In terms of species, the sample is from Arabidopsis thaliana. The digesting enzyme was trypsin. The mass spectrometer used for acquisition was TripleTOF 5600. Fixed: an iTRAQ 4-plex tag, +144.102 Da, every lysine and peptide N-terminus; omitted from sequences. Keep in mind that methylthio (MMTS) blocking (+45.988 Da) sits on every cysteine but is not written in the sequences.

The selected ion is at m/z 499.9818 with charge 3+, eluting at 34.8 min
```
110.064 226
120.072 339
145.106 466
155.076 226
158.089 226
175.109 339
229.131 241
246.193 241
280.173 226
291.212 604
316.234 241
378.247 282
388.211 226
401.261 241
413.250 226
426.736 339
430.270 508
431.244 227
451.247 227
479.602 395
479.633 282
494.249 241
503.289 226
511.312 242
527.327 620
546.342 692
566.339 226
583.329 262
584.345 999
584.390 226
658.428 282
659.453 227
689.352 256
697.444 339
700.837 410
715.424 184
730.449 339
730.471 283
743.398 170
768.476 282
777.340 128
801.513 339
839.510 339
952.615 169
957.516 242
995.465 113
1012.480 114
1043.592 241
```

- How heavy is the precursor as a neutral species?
  The neutral mass is 1496.924 Da, from (m/z − 1.00728) × 3.

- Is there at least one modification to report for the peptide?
  No, nothing to report.

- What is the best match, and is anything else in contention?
    KELAAIGPALAR	99%

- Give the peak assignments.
  584.35	y6
546.34	b2
527.33	y5
430.27	y4
697.44	y7
839.51	y9
801.51	b5
730.47	b4
768.48	y8
401.26	b5^2
229.13	y2-17
158.09	y1-17
413.25	y4-17

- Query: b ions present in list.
  b2, b4 and b5.

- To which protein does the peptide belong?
  Enhancer of mRNA-decapping protein 4 (VCS, Q9LTT8), residues 1021 to 1032 (shared; other genes: 3).

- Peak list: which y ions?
  y4, y5, y6, y7, y8 and y9.

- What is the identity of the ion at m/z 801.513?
  Assignment for m/z 801.513: b5, i.e. the first 5 residues (KELAA), charge 1+.